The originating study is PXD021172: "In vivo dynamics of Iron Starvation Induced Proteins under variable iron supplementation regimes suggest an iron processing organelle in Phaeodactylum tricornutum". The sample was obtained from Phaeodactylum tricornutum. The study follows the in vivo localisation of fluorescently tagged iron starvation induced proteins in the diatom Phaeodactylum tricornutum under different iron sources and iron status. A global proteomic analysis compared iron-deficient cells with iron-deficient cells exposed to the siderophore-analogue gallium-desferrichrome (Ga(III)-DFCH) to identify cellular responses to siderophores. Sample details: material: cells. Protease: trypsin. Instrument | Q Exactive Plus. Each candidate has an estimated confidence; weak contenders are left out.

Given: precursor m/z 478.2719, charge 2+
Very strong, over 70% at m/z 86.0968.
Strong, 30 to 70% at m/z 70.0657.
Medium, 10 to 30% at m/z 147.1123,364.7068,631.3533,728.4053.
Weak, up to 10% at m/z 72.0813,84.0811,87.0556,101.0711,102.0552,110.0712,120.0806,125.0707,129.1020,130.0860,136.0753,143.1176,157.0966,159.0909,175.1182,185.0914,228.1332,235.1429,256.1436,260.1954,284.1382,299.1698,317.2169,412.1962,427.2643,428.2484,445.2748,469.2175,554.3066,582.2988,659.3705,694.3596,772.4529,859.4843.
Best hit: GGLPWQGLK (near certain, 99%)
Modifications: none; Chemical formula: C45H70N12O11; Calculated mass: 954.5287 Da; Precursor error: +0.6 ppm; Cleavages seen: 6 of 8; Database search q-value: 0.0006; Organism: Phaeodactylum tricornutum; Neutral mass: 954.529 Da
Interpreted peaks: {"imm P": 70.0657, "imm K-NH3": 84.0811, "imm L/I": 86.0968, "a2+": 87.0556, "imm Q": 101.0711, "y1-H2O+": 129.1020, "y1-NH3+": 130.0860, "y1+": 147.1123, "imm W": 159.0909, "b3+": 228.1332, "internal-PW-CO": 256.1436, "y2+": 260.1954, "internal-PW": 284.1382, "internal-QGL": 299.1698, "y3+": 317.2169, "y6++": 364.7068, "internal-PWQ": 412.1962, "y4-H2O+": 427.2643, "y4-NH3+": 428.2484, "y4+": 445.2748, "internal-PWQG": 469.2175, "internal-PWQGL": 582.2988, "y5+": 631.3533, "y6+": 728.4053}